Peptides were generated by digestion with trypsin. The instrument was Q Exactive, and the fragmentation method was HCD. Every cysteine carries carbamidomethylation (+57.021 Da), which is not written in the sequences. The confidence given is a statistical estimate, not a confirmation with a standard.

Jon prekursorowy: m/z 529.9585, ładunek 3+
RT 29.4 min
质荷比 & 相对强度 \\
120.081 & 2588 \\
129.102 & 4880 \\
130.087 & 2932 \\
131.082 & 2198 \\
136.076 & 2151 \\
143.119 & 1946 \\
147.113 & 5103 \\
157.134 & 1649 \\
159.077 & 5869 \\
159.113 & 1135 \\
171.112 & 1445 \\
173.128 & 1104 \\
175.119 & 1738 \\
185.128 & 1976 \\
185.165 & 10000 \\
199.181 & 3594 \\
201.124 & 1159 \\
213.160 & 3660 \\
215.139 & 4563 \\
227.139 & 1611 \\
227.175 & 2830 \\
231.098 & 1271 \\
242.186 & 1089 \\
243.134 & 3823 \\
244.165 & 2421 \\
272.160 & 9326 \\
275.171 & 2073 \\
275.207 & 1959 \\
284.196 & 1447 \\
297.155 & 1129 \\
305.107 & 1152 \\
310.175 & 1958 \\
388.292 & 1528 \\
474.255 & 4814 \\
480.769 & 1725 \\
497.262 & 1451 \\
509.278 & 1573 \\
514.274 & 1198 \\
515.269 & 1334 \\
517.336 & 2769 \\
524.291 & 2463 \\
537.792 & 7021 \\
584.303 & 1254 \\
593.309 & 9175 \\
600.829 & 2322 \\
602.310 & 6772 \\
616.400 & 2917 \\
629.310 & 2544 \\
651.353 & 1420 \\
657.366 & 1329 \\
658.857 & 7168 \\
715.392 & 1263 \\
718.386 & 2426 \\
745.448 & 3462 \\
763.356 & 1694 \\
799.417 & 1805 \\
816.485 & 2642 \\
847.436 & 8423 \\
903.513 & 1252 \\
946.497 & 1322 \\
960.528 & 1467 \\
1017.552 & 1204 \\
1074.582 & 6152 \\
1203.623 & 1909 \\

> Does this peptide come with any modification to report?
Modifications to report: none.

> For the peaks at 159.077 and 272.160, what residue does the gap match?
The step is 113.083; leucine or isoleucine (L/I) has residue mass 113.084 and matches it.

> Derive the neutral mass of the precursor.
The calculation (m/z − 1.00728) × 3 returns 1586.854 Da.

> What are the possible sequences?
TGLLEGGGSAEVELKK 0.99

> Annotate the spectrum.
147.113: y1, 275.207: y2, 388.292: y3, 517.336: y4, 616.400: y5, 745.448: y6, 816.485: y7, 903.513: y8, 960.528: y9, 480.769: y9^2, 1017.552: y10, 509.278: y10^2, 1074.582: y11, 537.792: y11^2, 1203.623: y12, 602.310: y12^2, 658.857: y13^2, 715.392: y14^2, 159.077: b2, 272.160: b3, 129.102: y1-H2O, 130.087: y1-NH3, 593.309: y12-H2O^2, 131.082: a2, 244.165: a3, 524.291: prec-NH3^3, 143.119: internal GL-CO, 171.112: internal GL, 199.181: internal LL-CO, 215.139: internal LE-CO, 227.175: internal LL, 242.186: internal LK, 243.134: internal LE, 284.196: internal GLL

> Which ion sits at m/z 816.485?
The ion at m/z 816.485 is y7, corresponding to the last 7 residues (AEVELKK), charge 1+.

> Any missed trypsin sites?
Yes, 1: after K15.